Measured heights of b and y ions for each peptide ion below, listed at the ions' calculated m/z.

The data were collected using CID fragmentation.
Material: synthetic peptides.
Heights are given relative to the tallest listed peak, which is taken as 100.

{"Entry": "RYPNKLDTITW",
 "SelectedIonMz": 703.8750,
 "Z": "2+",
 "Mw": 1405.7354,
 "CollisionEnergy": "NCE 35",
 "data": [[1101.605, 100, "b9"], [887.473, 66, "b7"], [601.830, 64, "b10^2+"], [306.145, 62, "y2"], [772.446, 37, "b6"], [551.306, 36, "b9^2+"], [659.362, 33, "b5"], [494.764, 29, "b8^2+"], [444.240, 28, "b7^2+"], [320.172, 27, "b2"], [988.521, 24, "b8"], [531.267, 23, "b4"], [520.277, 12, "y4"], [1087.578, 7, "y9"], [330.185, 7, "b5^2+"], [1202.653, 6, "b10"], [386.727, 5, "b6^2+"], [205.097, 5, "y1"], [419.229, 5, "y3"], [544.293, 4, "y9^2+"], [876.483, 3, "y7"], [635.304, 3, "y5"], [1250.642, 3, "y10"], [748.388, 3, "y6"], [417.224, 3, "b3"], [990.525, 3, "y8"], [625.824, 1, "y10^2+"], [438.745, 1, "y7^2+"]]}

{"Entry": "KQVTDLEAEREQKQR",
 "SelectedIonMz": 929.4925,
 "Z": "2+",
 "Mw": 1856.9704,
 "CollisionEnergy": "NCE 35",
 "data": [[643.844, 100, "y10^2+"], [1286.681, 49, "y10"], [844.475, 31, "y6"], [688.374, 30, "y5"], [559.331, 29, "y4"], [1044.554, 28, "y8"], [572.304, 27, "b5"], [1299.654, 25, "b11"], [865.445, 23, "y14^2+"], [801.416, 22, "y13^2+"], [814.430, 18, "b7"], [1014.510, 18, "b9"], [522.781, 16, "y8^2+"], [701.358, 15, "y11^2+"], [1683.866, 13, "b14"], [778.407, 11, "b13^2+"], [1170.611, 10, "b10"], [842.437, 9, "b14^2+"], [1427.713, 7, "b12"], [885.468, 6, "b8"], [1555.807, 6, "b13"], [431.272, 5, "y3"], [685.388, 5, "b6"], [751.882, 5, "y12^2+"], [973.517, 4, "y7"], [303.178, 3, "y2"], [1173.597, 3, "y9"], [457.277, 3, "b4"], [356.229, 3, "b3"], [650.331, 3, "b11^2+"], [714.360, 2, "b12^2+"], [1401.708, 2, "y11"], [587.302, 1, "y9^2+"], [1502.756, 1, "y12"], [1601.824, 1, "y13"], [443.237, 1, "b8^2+"], [487.262, 1, "y7^2+"]]}

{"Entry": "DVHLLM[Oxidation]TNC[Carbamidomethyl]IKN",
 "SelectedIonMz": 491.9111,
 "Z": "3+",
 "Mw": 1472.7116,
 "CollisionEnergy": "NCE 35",
 "data": [[671.336, 100, "b11^2+"], [470.731, 63, "b8^2+"], [534.270, 52, "y4"], [261.156, 35, "y2"], [374.240, 35, "y3"], [363.186, 27, "b6^2+"], [550.747, 26, "b9^2+"], [465.246, 25, "b4"], [607.289, 23, "b10^2+"], [448.702, 21, "y7^2+"], [578.330, 21, "b5"], [1213.570, 20, "b10"], [561.786, 20, "y9^2+"], [749.361, 18, "y6"], [375.184, 17, "y6^2+"], [413.710, 15, "b7^2+"], [648.313, 13, "y5"], [725.365, 12, "b6"], [267.639, 7, "y4^2+"], [324.660, 6, "y5^2+"], [505.244, 6, "y8^2+"], [352.162, 5, "b3"], [215.103, 5, "b2"], [940.456, 4, "b8"], [826.413, 3, "b7"], [1100.486, 2, "b9"], [289.668, 2, "b5^2+"], [1009.481, 1, "y8"], [896.396, 1, "y7"], [233.126, 1, "b4^2+"], [1122.565, 1, "y9"], [133.061, 1, "y1"]]}

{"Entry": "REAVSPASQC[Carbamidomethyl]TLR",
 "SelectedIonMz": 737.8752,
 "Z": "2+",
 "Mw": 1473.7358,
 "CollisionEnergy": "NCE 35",
 "data": [[932.462, 100, "y8"], [543.289, 77, "b5"], [1189.599, 75, "y11"], [1318.642, 72, "y12"], [1300.631, 69, "b12"], [1019.494, 65, "y9"], [711.378, 52, "b7"], [926.469, 45, "b9"], [456.257, 37, "b4"], [1187.547, 35, "b11"], [1118.562, 27, "y10"], [798.410, 27, "b8"], [1086.500, 25, "b10"], [357.188, 21, "b3"], [286.151, 19, "b2"], [677.340, 14, "y5"], [764.372, 14, "y6"], [288.203, 12, "y2"], [549.281, 11, "y4"], [510.251, 10, "y9^2+"], [389.251, 10, "y3"], [640.341, 10, "b6"], [466.735, 8, "y8^2+"], [594.277, 7, "b11^2+"], [356.193, 7, "b7^2+"], [650.819, 5, "b12^2+"], [835.409, 5, "y7"], [399.709, 4, "b8^2+"], [463.738, 4, "b9^2+"], [418.208, 2, "y7^2+"], [320.674, 1, "b6^2+"], [595.303, 1, "y11^2+"]]}

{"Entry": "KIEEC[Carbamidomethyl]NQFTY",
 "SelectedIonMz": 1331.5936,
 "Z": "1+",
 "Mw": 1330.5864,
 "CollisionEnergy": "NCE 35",
 "data": [[1150.520, 100, "b9"], [1049.472, 78, "b8"], [902.404, 31, "b7"], [774.345, 19, "b6"], [660.302, 7, "b5"], [832.329, 5, "y6"], [1203.499, 4, "y9"], [500.271, 3, "b4"], [961.372, 3, "y7"], [1090.415, 2, "y8"], [672.299, 1, "y5"], [558.256, 1, "y4"], [430.197, 1, "y3"], [371.229, 1, "b3"]]}